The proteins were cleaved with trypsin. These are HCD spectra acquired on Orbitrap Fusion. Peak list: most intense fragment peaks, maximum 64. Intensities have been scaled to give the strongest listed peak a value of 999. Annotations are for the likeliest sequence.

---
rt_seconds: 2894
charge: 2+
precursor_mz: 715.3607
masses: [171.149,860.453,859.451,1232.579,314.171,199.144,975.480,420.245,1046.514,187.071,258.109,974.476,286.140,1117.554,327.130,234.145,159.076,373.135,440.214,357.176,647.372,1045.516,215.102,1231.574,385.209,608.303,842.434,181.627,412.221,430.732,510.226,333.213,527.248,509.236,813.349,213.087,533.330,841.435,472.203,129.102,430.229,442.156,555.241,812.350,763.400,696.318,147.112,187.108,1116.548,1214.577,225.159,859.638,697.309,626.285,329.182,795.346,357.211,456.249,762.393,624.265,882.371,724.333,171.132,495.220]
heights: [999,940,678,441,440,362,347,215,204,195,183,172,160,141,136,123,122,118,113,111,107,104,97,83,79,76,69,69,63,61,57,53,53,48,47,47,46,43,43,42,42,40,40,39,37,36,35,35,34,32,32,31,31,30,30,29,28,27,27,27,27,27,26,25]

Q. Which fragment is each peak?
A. 147.112 y1; 234.145 y2; 333.213 y3; 420.245 y4; 533.330 y5; 647.372 y6; 762.393 y7; 859.451 y8; 430.229 y8^2+; 974.476 y9; 1045.516 y10; 1116.548 y11; 1231.574 y12; 199.144 b2; 314.171 b3; 385.209 b4; 456.249 b5; 129.102 y1-H2O; 841.435 y8-H2O; 842.434 y8-NH3; 171.149 a2; 357.211 a4; 159.076 internal DA-CO; 187.071 internal DA; 187.108 internal SV; 213.087 internal DP; 215.102 internal VD; 258.109 internal DAA; 286.140 internal VDA; 327.130 internal PDN; 357.176 internal VDAA; 373.135 internal DAAD; 440.214 internal PDNL; 442.156 internal DPDN; 527.248 internal PDNLS

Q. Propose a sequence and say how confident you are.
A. VVDAADPDNLSVSK
Estimated confidence: very strong, 99%
Alternatives: none